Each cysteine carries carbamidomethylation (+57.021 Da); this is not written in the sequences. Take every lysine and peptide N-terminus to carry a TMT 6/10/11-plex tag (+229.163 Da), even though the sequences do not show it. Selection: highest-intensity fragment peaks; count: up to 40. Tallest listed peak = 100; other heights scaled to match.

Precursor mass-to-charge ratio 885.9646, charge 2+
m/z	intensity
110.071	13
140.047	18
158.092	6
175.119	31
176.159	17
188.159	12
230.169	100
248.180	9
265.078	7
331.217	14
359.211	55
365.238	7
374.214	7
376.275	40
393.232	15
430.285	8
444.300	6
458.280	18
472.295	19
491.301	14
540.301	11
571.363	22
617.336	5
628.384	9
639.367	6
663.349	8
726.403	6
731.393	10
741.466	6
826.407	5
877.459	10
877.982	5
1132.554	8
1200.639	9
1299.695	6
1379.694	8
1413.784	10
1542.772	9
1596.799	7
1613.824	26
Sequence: EVICLTYGDDK
Confidence: 0.90
Alternative assignments: -
Chemical formula: C72[13C]8H129N15[15N]2O25S; Theoretical neutral mass: 1769.9275 Da; Mass error: -7.3 ppm; Explained intensity: 50%; Backbone bonds with an ion: 8 of 10; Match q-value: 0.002; Protein's organism: Nematostella vectensis; Observed mass: 1769.915 Da; Residues whose order the peaks leave open: L5-T6, G8-D9
Fragment ions:
  376.28 y1
  491.30 y2
  663.35 y4
  826.41 y5
  359.21 b1
  458.28 b2
  571.36 b3
  731.39 b4
  331.22 a1
  430.29 a2
  877.46 p-NH3^2
  230.17 cleaved tag

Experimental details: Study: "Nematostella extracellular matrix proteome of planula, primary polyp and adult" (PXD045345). Sample: Nematostella vectensis. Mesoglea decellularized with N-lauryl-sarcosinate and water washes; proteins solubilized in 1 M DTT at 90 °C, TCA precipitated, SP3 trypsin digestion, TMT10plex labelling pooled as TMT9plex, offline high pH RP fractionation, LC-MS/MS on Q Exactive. The sample: material: decellularized mesoglea (extracellular matrix). Peptides were produced with trypsin as the protease. Which instrument? Q Exactive.